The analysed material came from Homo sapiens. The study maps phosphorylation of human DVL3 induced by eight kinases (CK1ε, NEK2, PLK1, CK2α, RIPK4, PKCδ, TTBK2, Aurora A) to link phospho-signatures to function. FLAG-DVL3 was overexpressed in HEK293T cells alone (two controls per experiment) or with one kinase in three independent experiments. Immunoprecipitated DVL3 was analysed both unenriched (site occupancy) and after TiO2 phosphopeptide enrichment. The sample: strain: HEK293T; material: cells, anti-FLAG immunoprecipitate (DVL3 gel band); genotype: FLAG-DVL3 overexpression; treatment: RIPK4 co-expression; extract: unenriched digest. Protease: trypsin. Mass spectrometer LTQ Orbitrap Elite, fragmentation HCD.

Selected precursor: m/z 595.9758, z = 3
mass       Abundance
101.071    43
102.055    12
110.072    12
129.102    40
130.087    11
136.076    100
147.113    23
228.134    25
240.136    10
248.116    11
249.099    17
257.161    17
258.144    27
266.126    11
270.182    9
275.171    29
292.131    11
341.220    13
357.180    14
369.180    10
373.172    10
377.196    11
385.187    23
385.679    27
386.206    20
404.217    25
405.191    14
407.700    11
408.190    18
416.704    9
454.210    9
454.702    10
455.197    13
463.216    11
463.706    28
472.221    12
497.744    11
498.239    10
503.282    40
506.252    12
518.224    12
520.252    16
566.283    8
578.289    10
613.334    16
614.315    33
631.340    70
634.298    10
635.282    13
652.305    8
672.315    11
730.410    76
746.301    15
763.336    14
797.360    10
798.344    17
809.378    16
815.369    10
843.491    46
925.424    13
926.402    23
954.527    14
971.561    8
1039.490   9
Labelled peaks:
- 101.071: a1
- 102.055: immonium E
- 110.072: immonium H
- 129.102: y1-H2O
- 130.087: y1-NH3
- 136.076: immonium Y
- 147.113: y1
- 228.134: internal VQ
- 248.116: b2-H2O
- 249.099: b2-NH3
- 257.161: y2-H2O
- 258.144: y2-NH3
- 266.126: b2
- 275.171: y2
- 292.131: internal YQ
- 341.220: internal QLV
- 377.196: b3-NH3
- 386.206: y3-H2O
- 404.217: y3
- 408.190: b6²⁺
- 463.216: b7-H2O²⁺
- 463.706: b7-NH3²⁺
- 472.221: b7²⁺
- 503.282: y4
- 520.252: b8-NH3²⁺
- 578.289: b9²⁺
- 613.334: y5-H2O
- 614.315: y5-NH3
- 631.340: y5
- 634.298: b5-H2O
- 635.282: b5-NH3
- 652.305: b5
- 730.410: y6
- 797.360: b6-H2O
- 798.344: b6-NH3
- 815.369: b6
- 843.491: y7
- 925.424: b7-H2O
- 926.402: b7-NH3
- 954.527: y8-NH3
- 971.561: y8
- 1039.490: b8-NH3
Leading candidate: QHKEEYQLVQVEQK (confidence 99%)
Formula: C78H124N22O26 | Mass error: -0.1 ppm | Backbone bonds with an ion: 10 of 13 | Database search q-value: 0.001 | Protein: Nucleolar RNA helicase 2 (DDX21, Q9NR30) | Protein positions: 542-555 | Protein's organism: Homo sapiens | Observed mass: 1784.906 Da